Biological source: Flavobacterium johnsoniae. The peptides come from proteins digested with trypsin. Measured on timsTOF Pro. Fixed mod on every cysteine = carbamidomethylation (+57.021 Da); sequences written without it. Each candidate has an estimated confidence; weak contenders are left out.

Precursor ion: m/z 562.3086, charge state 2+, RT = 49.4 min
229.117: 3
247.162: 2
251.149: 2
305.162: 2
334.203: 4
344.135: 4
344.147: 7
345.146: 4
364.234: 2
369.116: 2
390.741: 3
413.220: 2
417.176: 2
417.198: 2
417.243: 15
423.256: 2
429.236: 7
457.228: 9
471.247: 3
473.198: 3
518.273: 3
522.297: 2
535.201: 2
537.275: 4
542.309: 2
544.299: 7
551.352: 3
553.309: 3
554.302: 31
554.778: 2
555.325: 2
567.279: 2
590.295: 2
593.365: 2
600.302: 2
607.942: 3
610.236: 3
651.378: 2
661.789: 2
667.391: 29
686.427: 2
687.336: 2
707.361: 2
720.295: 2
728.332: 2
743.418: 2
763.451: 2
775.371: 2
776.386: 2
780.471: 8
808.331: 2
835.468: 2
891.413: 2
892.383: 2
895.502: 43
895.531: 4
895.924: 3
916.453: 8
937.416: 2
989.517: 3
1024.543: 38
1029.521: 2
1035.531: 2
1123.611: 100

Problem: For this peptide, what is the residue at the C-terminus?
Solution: Arginine (R)

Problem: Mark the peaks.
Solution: 417.243 [y3 +LER] | 554.302 [y4 +H] | 667.391 [y5 +L] | 334.203 [y5^2] | 780.471 [y6 +I] | 390.741 [y6^2] | 895.502 [y7 +D] | 1024.543 [y8 +E] | 229.117 [b2 +VE] | 344.147 [b3 +D] | 457.228 [b4 +I] | 707.361 [b6 +LH] | 537.275 [y4-NH3] | 763.451 [y6-NH3] | 429.236 [a4] | 553.309 [parent-H2O^2] | 1123.611 [parent] | 251.149 [internal LH] | 364.234 [internal ILH] | 471.247 [internal EDIL]

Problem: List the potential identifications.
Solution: VEDILHLER (confidence 0.99)

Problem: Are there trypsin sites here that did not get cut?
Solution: Count: 0.